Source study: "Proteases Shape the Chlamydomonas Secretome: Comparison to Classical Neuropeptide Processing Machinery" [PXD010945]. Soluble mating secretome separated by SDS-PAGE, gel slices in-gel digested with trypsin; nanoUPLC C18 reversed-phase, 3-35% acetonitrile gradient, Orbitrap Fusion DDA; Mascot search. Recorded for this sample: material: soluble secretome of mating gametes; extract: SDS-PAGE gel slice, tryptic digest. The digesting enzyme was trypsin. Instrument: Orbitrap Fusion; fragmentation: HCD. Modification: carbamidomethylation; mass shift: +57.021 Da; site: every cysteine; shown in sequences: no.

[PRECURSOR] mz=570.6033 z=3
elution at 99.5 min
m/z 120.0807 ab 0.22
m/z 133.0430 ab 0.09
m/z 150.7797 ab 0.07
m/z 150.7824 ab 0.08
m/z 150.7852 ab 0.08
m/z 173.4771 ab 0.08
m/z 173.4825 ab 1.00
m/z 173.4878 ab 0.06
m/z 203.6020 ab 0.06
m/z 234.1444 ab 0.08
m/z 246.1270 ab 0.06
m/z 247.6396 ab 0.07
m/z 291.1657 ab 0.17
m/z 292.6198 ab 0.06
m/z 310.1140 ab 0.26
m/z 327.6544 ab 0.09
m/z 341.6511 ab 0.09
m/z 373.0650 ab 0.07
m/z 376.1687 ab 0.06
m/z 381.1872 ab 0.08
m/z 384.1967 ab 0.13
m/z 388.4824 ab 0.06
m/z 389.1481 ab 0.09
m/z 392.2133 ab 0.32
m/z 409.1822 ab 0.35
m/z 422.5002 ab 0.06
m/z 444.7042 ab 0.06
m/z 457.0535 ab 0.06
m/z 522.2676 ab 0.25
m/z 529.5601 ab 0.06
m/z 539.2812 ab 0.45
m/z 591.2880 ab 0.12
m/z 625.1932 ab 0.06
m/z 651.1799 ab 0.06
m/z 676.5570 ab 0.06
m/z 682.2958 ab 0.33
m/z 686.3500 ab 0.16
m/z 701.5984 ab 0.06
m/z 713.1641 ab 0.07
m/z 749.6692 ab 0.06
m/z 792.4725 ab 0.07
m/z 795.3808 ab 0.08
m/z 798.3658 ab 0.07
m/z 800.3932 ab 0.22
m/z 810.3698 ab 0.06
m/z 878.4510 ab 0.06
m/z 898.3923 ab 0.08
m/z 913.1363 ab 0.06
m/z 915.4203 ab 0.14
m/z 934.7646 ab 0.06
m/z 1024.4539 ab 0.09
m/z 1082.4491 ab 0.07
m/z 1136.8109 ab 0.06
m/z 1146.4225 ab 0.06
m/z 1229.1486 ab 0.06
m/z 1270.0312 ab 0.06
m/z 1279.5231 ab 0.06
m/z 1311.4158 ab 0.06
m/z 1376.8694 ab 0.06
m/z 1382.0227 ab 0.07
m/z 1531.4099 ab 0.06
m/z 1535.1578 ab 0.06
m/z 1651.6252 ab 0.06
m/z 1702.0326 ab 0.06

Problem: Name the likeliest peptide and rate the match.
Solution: GDHVICLDNFFTGSK
Conf.: very high, 99%

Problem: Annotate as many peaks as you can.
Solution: 120.0807 -> imm F, 133.0430 -> imm C(cam), 234.1444 -> y2, 291.1657 -> y3, 310.1140 -> b3, 341.6511 -> b6^2, 381.1872 -> a4, 389.1481 -> internal-CLD, 392.2133 -> y4, 409.1822 -> b4, 522.2676 -> b5, 539.2812 -> y5, 682.2958 -> b6, 686.3500 -> y6, 795.3808 -> b7, 800.3932 -> y7, 898.3923 -> y8-NH3, 915.4203 -> y8, 1024.4539 -> b9

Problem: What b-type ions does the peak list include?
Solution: b3, b4, b5, b6, b7 and b9.

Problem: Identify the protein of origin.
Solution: UDP-glucuronate decarboxylase (CHLRE_03g169400v5, A8IEW6), residues 42 to 56.